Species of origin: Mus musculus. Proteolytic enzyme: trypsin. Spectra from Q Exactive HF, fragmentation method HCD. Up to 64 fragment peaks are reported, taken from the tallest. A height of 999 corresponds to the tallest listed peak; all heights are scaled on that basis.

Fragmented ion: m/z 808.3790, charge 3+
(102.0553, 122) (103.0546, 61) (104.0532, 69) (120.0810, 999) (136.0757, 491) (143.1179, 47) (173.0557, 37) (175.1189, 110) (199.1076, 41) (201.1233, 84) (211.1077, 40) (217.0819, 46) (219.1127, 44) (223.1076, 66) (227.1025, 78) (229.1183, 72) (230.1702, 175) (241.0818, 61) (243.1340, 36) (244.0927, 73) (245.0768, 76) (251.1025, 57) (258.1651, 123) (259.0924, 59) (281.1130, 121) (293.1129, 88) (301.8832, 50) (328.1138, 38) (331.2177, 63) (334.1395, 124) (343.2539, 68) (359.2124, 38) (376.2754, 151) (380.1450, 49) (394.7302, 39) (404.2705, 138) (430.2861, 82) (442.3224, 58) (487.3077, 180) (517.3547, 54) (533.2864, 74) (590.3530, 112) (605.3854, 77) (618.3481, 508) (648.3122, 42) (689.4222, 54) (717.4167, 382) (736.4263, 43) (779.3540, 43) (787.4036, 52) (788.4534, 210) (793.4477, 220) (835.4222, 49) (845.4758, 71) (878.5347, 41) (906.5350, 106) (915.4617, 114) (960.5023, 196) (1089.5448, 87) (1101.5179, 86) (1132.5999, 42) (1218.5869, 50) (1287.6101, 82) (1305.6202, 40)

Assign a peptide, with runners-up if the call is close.
1. [+229.1629]-TVGMVAGDEESYEVFADLFD	confident

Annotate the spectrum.
ion	m/z
imm E	102.06
imm M	104.05
imm F	120.08
imm Y	136.08
internal GD	173.06
internal EV-CO	201.12
internal EV-H2O	211.11
internal ES	217.08
internal FA	219.11
internal SY-CO	223.11
internal EV	229.12
whole tag	230.17
internal EE-H2O	241.08
internal AGD	244.09
internal DE	245.08
internal SY	251.10
internal EE	259.09
y2	281.11
internal YE	293.11
b1	331.22
internal FAD	334.14
internal ESY	380.15
b2	430.29
b3	487.31
a4	590.35
b4	618.35
a5	689.42
b5	717.42
b6	788.45
b7	845.48
b8	960.50
b9	1089.54
b10	1218.59
b11-H2O	1287.61
b11	1305.62

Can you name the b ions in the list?
b1, b2, b3, b4, b5, b6, b7, b8, b9, b10 and b11.

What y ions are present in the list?
y2.